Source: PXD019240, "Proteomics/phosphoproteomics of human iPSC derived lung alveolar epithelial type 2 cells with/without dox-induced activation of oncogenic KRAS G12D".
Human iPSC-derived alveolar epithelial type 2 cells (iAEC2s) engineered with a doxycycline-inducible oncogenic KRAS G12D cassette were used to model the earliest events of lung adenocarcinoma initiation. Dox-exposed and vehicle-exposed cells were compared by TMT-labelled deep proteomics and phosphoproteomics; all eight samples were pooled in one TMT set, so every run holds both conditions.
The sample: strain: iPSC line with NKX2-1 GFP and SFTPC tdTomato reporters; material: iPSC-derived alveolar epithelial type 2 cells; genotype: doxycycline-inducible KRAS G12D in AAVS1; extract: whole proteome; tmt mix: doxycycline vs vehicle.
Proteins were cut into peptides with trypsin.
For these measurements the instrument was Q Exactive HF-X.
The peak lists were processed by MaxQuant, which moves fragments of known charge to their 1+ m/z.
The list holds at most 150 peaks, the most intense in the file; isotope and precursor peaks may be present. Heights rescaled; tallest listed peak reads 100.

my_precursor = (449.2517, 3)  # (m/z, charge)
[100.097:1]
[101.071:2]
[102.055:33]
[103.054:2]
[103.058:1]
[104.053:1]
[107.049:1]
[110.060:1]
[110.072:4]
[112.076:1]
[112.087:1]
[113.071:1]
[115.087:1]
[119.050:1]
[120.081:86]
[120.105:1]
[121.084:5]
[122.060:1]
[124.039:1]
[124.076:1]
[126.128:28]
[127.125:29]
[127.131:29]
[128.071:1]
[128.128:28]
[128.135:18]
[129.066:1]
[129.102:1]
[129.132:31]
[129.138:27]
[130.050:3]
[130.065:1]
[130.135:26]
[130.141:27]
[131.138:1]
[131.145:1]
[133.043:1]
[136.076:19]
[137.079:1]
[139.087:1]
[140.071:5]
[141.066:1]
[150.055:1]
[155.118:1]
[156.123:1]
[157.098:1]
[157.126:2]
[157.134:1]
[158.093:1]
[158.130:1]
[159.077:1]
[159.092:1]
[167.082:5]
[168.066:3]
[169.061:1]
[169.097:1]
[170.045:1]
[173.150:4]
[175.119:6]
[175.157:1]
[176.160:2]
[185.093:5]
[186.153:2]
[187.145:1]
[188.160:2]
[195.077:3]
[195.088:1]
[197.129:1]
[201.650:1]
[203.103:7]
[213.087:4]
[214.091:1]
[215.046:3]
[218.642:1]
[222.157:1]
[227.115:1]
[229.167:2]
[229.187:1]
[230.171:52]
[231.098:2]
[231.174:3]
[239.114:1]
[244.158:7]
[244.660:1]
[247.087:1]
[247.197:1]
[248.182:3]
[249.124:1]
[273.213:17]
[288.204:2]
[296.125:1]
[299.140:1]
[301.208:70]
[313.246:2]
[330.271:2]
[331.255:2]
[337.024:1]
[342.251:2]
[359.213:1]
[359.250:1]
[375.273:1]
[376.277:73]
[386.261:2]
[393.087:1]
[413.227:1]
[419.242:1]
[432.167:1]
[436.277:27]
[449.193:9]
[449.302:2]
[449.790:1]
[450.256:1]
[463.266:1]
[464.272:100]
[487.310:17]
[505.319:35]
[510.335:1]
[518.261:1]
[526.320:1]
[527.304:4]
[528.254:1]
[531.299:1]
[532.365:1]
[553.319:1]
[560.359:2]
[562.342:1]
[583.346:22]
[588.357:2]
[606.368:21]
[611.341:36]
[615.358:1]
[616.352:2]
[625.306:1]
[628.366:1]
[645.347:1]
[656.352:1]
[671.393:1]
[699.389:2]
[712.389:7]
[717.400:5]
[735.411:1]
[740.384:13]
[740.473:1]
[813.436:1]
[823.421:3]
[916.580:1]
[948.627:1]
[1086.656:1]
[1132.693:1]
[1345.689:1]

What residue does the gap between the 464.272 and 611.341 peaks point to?
Gap: 147.069 | Match: phenylalanine (F) | Residue mass: 147.068

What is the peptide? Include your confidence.
[+229.1629]-AYFETEK[+229.1629]
ID confidence: 99%

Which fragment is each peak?
102.055 → immonium E
103.058 → immonium E 13C
120.081 → immonium F
121.084 → immonium F 13C
126.128 → reporter
127.125 → reporter
127.131 → reporter
128.128 → reporter
128.135 → reporter
129.132 → reporter
129.138 → reporter
130.135 → reporter
130.141 → reporter
131.138 → reporter
131.145 → reporter
136.076 → immonium Y
137.079 → immonium Y 13C
203.103 → internal ET-CO
213.087 → internal ET-H2O
214.091 → internal ET-H2O 13C
230.171 → intact tag
231.098 → internal ET
231.174 → intact tag 13C
244.158 → y2-H2O 2+
244.660 → y2-H2O 2+ 13C
273.213 → a1
301.208 → b1
359.250 → y1-NH3
376.277 → y1
436.277 → a2
464.272 → b2
487.310 → y2-H2O
505.319 → y2
583.346 → a3
588.357 → y3-H2O
606.368 → y3
611.341 → b3
712.389 → a4
717.400 → y4-H2O
735.411 → y4
740.384 → b4
823.421 → b5-H2O

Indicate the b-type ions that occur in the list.
b1, b2, b3 and b4.